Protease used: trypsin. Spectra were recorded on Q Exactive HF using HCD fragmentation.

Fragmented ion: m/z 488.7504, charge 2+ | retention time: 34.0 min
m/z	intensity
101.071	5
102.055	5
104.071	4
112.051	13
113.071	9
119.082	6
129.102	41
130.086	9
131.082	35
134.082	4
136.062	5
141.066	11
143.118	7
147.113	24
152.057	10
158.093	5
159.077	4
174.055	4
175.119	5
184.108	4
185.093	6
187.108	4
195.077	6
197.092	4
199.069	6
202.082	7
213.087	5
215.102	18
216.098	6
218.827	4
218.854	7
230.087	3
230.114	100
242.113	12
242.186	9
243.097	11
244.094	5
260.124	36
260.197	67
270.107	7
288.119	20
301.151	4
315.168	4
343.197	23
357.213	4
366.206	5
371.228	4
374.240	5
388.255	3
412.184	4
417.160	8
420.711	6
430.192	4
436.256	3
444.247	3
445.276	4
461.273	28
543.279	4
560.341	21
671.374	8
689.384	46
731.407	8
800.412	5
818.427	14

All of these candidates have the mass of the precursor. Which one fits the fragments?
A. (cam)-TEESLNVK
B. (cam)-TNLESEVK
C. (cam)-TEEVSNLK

Answer: C
b and y ions with a match: 7 for A, 3 for B and 10 for C.

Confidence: 0.85
Matched peaks:
102.055 imm E
129.102 y1-H2O
130.086 y1-NH3
131.082 a1
147.113 y1
159.077 b1
187.108 int(VS)
202.082 int(SN)
242.186 y2-H2O
260.124 a2
260.197 y2
270.107 b2-H2O
288.119 b2
301.151 int(VSN)
315.168 int(SNL)
357.213 y3-NH3
374.240 y3
417.160 b3
430.192 int(EVSN)
444.247 y4-NH3
461.273 y4
560.341 y5
671.374 y6-H2O
689.384 y6
800.412 y7-H2O
818.427 y7